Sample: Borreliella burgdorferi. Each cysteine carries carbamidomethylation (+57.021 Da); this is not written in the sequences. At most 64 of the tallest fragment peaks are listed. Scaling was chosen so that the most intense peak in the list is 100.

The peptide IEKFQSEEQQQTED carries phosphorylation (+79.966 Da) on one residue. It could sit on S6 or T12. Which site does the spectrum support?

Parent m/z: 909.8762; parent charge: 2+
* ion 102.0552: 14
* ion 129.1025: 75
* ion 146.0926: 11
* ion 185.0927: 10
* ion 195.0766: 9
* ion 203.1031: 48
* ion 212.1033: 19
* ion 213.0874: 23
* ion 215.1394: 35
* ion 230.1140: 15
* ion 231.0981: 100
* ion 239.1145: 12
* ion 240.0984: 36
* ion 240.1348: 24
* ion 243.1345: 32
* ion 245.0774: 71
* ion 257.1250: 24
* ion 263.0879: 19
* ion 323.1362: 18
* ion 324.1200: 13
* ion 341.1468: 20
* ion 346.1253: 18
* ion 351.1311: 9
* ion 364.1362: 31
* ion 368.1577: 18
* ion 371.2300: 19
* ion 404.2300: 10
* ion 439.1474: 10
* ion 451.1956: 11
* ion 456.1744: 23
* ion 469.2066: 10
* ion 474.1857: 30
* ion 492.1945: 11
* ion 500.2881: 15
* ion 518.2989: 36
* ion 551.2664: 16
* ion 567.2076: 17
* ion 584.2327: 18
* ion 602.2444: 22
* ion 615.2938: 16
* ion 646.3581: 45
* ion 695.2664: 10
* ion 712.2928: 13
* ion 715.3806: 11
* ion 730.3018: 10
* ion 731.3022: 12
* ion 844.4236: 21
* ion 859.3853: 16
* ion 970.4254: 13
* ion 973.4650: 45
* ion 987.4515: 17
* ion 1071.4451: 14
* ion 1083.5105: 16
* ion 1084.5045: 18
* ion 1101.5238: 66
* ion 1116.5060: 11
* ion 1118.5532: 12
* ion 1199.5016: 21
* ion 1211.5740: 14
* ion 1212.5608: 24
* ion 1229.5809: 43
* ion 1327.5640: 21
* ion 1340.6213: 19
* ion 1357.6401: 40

The observation of y3 at 364.1362, b9 at 1199.5016 and b10 at 1327.5640 is consistent with S6 and inconsistent with T12. The modification is placed on S6, which gives IEKFQS[Phospho]EEQQQTED.

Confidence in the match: high
Peak identities:
imm. E: 102.0552
internal TE-CO: 203.1031
internal QT-H2O: 212.1033
internal TE-H2O: 213.0874
a2: 215.1394
internal QT: 230.1140
internal TE: 231.0981
b2: 243.1345
y2-H2O: 245.0774
internal QQ: 257.1250
y2: 263.0879
y3-H2O: 346.1253
y3: 364.1362
b3: 371.2300
internal KFQ: 404.2300
y4-H2O: 474.1857
y4: 492.1945
b4-H2O: 500.2881
b4: 518.2989
b9-H3PO4++: 551.2664
y5-H2O: 602.2444
b10-H3PO4++: 615.2938
b5: 646.3581
b6-H3PO4: 715.3806
y6-H2O: 730.3018
b7-H3PO4: 844.4236
b8-H3PO4: 973.4650
b8: 1071.4451
b9-H3PO4: 1101.5238
b9: 1199.5016
b10-H3PO4: 1229.5809
b10: 1327.5640
b11-H3PO4: 1357.6401